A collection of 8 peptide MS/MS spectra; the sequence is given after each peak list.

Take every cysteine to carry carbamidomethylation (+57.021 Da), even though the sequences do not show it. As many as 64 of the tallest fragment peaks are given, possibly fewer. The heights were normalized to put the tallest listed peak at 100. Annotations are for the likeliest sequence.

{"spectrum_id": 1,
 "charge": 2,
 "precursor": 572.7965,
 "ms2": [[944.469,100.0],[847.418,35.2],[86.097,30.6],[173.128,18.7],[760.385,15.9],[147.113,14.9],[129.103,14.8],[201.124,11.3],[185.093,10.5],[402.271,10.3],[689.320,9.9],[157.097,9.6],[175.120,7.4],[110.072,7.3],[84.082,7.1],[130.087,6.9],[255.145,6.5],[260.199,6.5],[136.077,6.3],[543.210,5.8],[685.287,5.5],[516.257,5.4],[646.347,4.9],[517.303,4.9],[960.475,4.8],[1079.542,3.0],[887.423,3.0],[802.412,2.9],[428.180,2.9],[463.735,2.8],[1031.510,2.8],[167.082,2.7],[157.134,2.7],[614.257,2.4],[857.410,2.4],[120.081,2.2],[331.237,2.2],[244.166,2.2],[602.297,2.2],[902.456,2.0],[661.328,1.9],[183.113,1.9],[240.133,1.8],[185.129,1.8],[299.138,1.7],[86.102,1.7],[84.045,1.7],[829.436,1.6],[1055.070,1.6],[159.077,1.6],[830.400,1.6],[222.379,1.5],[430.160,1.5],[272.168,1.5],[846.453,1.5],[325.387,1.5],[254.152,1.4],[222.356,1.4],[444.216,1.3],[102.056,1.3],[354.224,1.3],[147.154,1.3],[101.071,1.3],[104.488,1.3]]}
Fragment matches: 147.113 -> y1 +K | 260.199 -> y2 +I | 331.237 -> y3 +A | 402.271 -> y4 +A | 517.303 -> y5 +D | 646.347 -> y6 +E | 760.385 -> y7 +N | 847.418 -> y8 +S | 944.469 -> y9 +P | 1031.510 -> y10 +S | 516.257 -> y10^2 | 201.124 -> b2 +LS | 129.103 -> y1-H2O | 130.087 -> y1-NH3 | 830.400 -> y8-NH3 | 463.735 -> y9-H2O^2 | 183.113 -> b2-H2O | 173.128 -> a2 | 157.097 -> int(SP-CO) | 157.134 -> int(AI-CO) | 167.082 -> int(SP-H2O) | 185.093 -> int(SP) | 185.129 -> int(AI) | 299.138 -> int(PSN) | 428.180 -> int(PSNE) | 430.160 -> int(NEDA) | 543.210 -> int(PSNED) | 84.045 -> imm E-H2O | 84.082 -> imm K-NH3 | 86.097 -> imm L/I | 102.056 -> imm E
Putative IDs:
  LSPSNEDAAIK (0.99)

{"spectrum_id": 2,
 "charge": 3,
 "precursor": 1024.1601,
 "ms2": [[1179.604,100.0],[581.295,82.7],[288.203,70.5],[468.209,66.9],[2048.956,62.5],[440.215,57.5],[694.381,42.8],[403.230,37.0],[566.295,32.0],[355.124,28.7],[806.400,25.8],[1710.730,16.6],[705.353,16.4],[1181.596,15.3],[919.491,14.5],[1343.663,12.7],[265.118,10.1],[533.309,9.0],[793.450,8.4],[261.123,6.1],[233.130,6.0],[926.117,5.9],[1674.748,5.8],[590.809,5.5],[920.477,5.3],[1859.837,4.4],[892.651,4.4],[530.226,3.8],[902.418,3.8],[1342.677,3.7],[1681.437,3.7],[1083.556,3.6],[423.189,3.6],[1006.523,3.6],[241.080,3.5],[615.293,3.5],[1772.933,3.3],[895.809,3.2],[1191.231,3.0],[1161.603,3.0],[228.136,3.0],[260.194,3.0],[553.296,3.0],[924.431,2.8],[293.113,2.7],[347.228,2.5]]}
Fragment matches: 260.194 -> y2 +IK | 347.228 -> y3 +S | 533.309 -> y4 +W | 705.353 -> y6 +GD | 806.400 -> y7 +T | 919.491 -> y8 +L | 1179.604 -> y10 +PY | 1342.677 -> y11 +Y | 241.080 -> b2 +[Gln->pyro-Glu]-QE | 355.124 -> b3 +N | 468.209 -> b4 +I | 581.295 -> b5 +I | 694.381 -> b6 +L | 793.450 -> b7 +V | 1161.603 -> y10-H2O | 440.215 -> a4 | 553.296 -> a5 | 228.136 -> int(NI) | 233.130 -> int(YP-CO) | 261.123 -> int(YP) | 265.118 -> int(TY)
Putative IDs:
  [Gln->pyro-Glu]-QENIILVAGSGFGGADDTYPYLTGDWSIK (0.99)

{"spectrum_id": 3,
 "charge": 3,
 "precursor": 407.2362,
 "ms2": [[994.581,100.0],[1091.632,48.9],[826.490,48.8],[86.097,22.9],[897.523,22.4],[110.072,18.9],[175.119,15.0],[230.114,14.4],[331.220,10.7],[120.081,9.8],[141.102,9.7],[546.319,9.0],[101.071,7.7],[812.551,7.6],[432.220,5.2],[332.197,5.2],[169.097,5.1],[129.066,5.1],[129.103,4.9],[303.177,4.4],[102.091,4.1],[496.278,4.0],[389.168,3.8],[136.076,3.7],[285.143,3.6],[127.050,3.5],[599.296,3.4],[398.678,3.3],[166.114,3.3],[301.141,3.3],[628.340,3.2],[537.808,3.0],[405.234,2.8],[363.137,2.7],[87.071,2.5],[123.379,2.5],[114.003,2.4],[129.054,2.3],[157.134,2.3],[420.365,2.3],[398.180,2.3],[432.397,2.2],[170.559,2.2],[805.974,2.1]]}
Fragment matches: 175.119 -> y1 +R | 331.220 -> y2 +R | 166.114 -> y2^2 | 826.490 -> y7 | 897.523 -> y8 +A | 994.581 -> y9 +P | 332.197 -> y9^3 | 1091.632 -> y10 +P | 546.319 -> y10^2 | 129.066 -> b2 +GA | 405.234 -> y7-NH3^2 | 537.808 -> y10-NH3^2 | 101.071 -> a2 | 141.102 -> int(AP-CO) | 169.097 -> int(AP) | 496.278 -> int(PGLID) | 86.097 -> imm L/I
Putative IDs:
  GAPPAPGLIDRR (0.99)

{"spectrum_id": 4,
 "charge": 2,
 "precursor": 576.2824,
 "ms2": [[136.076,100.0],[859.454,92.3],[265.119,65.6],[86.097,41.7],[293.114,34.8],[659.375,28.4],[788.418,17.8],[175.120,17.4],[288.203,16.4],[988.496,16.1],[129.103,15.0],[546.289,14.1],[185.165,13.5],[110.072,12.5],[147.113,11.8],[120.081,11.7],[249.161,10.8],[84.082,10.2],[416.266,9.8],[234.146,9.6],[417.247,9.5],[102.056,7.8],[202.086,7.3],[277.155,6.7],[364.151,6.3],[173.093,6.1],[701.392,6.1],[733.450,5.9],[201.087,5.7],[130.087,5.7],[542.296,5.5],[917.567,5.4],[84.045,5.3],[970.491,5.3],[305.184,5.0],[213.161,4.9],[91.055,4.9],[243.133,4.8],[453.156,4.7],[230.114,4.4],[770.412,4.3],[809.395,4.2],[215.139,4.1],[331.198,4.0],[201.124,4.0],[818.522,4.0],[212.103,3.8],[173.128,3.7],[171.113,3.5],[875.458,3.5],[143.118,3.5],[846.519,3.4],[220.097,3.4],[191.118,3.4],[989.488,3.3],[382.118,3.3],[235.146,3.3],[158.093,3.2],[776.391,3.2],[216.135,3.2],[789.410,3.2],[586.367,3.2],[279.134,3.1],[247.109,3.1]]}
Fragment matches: 175.120 -> y1 +R | 288.203 -> y2 +I | 417.247 -> y3 +E | 546.289 -> y4 +E | 659.375 -> y5 +L | 788.418 -> y6 +E | 859.454 -> y7 +A | 988.496 -> y8 +E | 293.114 -> b2 +YE | 364.151 -> b3 +A | 158.093 -> y1-NH3 | 770.412 -> y6-H2O | 970.491 -> y8-H2O | 265.119 -> a2 | 173.093 -> int(EA-CO) | 201.087 -> int(EA) | 215.139 -> int(EL-CO) | 243.133 -> int(EL) | 84.045 -> imm E-H2O | 86.097 -> imm L/I | 102.056 -> imm E | 136.076 -> imm Y
Putative IDs:
  YEAELEEIR (0.99)

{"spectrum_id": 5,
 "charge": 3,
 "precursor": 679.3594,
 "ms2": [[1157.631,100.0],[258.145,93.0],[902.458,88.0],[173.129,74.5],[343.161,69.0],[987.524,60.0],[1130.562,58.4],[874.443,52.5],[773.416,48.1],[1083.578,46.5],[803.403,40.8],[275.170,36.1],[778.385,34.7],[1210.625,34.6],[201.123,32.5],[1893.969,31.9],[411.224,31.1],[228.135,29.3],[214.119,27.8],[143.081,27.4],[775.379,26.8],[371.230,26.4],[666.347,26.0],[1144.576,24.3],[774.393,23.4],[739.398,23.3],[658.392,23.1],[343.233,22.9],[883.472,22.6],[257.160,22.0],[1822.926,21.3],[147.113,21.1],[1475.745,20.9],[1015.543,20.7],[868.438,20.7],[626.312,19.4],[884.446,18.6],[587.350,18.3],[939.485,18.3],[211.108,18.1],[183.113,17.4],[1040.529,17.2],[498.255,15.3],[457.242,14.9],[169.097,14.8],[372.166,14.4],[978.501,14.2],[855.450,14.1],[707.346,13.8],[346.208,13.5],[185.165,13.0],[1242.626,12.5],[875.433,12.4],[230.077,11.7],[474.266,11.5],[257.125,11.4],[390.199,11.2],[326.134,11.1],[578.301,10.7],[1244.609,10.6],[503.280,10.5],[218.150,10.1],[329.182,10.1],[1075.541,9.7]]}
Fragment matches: 147.113 -> y1 +K | 411.224 -> y3 +TY | 498.255 -> y4 +S | 626.312 -> y5 +Q | 739.398 -> y6 +L | 868.438 -> y7 +E | 939.485 -> y8 +A | 1040.529 -> y9 +T | 1210.625 -> y11 +GL | 1475.745 -> y13 +HQ | 1822.926 -> y16 +LSF | 1893.969 -> y17 +A | 143.081 -> b2 +AA | 214.119 -> b3 +A | 803.403 -> y14-NH3^2 | 329.182 -> int(LQS) | 372.166 -> int(SFH)
Putative IDs:
  AAALSFHQGLTAELQSTYK (0.90)

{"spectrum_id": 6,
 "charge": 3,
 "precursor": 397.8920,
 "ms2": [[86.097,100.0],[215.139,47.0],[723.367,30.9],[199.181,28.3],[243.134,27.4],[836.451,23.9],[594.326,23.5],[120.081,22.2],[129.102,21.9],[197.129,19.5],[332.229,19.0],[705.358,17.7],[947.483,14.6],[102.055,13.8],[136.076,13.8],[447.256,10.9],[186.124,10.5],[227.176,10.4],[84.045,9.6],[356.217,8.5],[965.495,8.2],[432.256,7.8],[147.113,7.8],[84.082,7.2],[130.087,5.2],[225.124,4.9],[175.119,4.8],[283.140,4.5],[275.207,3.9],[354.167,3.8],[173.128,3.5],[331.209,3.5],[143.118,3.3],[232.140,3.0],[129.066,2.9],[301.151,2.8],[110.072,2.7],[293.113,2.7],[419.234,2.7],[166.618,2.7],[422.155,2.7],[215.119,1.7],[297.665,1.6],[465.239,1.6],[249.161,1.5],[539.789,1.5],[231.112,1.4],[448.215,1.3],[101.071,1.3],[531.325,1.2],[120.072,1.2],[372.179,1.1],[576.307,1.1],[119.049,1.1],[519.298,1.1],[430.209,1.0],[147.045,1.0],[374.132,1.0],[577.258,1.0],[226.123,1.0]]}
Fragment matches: 147.113 -> y1 +K | 275.207 -> y2 +K | 332.229 -> y3 +G | 166.618 -> y3^2 | 447.256 -> y4 +D | 594.326 -> y5 +F | 297.665 -> y5^2 | 723.367 -> y6 +E | 836.451 -> y7 +I | 965.495 -> y8 +E | 539.789 -> y9^2 +L | 227.176 -> b2 +IL | 356.217 -> b3 +E | 129.102 -> y1-H2O | 130.087 -> y1-NH3 | 705.358 -> y6-H2O | 947.483 -> y8-H2O | 199.181 -> a2 | 186.124 -> int(GK) | 215.139 -> int(LE-CO) | 225.124 -> int(LE-H2O) | 243.134 -> int(LE) | 301.151 -> int(DGK) | 354.167 -> int(EIE-H2O) | 372.179 -> int(EIE) | 84.045 -> imm E-H2O | 84.082 -> imm K-NH3 | 86.097 -> imm L/I | 102.055 -> imm E | 120.081 -> imm F
Putative IDs:
  ILEIEFDGKK (0.99)

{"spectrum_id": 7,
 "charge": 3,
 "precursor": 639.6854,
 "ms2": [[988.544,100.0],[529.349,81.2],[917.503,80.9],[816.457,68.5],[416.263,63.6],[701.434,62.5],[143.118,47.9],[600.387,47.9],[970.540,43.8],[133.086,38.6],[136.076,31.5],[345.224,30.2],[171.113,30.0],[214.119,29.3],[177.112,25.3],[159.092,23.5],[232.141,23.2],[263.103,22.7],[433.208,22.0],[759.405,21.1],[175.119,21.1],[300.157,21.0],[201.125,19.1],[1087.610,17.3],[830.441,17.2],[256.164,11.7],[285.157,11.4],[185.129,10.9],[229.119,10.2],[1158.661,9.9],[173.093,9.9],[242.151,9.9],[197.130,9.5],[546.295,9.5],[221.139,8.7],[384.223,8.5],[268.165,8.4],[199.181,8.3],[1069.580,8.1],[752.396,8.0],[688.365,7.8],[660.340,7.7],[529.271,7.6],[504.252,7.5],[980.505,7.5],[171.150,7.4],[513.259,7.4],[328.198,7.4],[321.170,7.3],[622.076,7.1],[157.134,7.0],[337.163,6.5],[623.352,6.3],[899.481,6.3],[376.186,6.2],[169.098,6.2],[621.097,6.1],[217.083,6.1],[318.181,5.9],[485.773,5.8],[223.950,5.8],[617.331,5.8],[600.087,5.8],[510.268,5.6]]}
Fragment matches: 175.119 -> y1 +R | 232.141 -> y2 +G | 345.224 -> y3 +L | 416.263 -> y4 +A | 529.349 -> y5 +L | 600.387 -> y6 +A | 701.434 -> y7 +T | 816.457 -> y8 +D | 917.503 -> y9 +T | 988.544 -> y10 +A | 1087.610 -> y11 +V | 1158.661 -> y12 +A | 171.113 -> b2 +GL | 318.181 -> b3 +F | 433.208 -> b4 +D | 546.295 -> b5 +I | 617.331 -> b6 +A | 688.365 -> b7 +A | 759.405 -> b8 +A | 830.441 -> b9 +A | 328.198 -> y3-NH3 | 970.540 -> y10-H2O | 485.773 -> y10-H2O^2 | 143.118 -> a2 | 157.134 -> int(IA-CO) | 173.093 -> int(AT) | 185.129 -> int(IA) | 201.125 -> int(DI-CO) | 214.119 -> int(AAA) | 217.083 -> int(TD) | 229.119 -> int(DI) | 242.151 -> int(AAV) | 256.164 -> int(IAA) | 263.103 -> int(FD) | 285.157 -> int(AAAA) | 300.157 -> int(DIA) | 376.186 -> int(LFD)
Putative IDs:
  GLFDIAAAAVATDTALALGR (0.99)

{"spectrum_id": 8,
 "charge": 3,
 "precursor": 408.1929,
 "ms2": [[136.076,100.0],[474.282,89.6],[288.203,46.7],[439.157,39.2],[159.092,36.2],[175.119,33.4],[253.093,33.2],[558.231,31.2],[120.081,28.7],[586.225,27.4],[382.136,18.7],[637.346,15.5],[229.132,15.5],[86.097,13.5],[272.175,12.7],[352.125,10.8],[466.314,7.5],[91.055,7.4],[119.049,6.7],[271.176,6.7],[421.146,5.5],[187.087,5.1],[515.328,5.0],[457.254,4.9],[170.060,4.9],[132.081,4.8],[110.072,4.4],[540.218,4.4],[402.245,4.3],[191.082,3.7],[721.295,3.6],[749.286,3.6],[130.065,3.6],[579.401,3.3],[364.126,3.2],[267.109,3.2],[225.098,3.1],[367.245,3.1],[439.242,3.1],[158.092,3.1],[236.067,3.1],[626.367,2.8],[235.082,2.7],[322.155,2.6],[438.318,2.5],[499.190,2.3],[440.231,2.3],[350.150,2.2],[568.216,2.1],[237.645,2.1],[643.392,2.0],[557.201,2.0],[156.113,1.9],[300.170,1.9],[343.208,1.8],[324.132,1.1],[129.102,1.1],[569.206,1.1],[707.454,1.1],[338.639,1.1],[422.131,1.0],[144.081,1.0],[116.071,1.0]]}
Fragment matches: 175.119 -> y1 +R | 288.203 -> y2 +I | 474.282 -> y3 +W | 237.645 -> y3^2 | 637.346 -> y4 +Y | 253.093 -> b2 +DH | 382.136 -> b3 +E | 439.157 -> b4 +G | 586.225 -> b5 +F | 749.286 -> b6 +Y | 158.092 -> y1-NH3 | 271.176 -> y2-NH3 | 457.254 -> y3-NH3 | 229.132 -> y3-NH3^2 | 235.082 -> b2-H2O | 364.126 -> b3-H2O | 421.146 -> b4-H2O | 568.216 -> b5-H2O | 225.098 -> a2 | 558.231 -> a5 | 721.295 -> a6 | 267.109 -> int(HE) | 272.175 -> int(WI-CO) | 300.170 -> int(WI) | 322.155 -> int(YW-CO) | 324.132 -> int(HEG) | 350.150 -> int(YW) | 86.097 -> imm L/I | 110.072 -> imm H | 120.081 -> imm F | 136.076 -> imm Y | 159.092 -> imm W
Putative IDs:
  DHEGFYWIR (0.99)

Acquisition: Organism of origin: Sordaria macrospora. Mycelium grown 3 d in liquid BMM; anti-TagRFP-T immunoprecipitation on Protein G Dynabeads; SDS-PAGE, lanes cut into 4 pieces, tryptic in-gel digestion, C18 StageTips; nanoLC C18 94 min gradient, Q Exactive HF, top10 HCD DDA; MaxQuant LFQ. Proteolytic enzyme: trypsin. Spectrometer: Q Exactive HF. Fragment peaks have been charge-reduced to 1+ wherever their charge could be determined.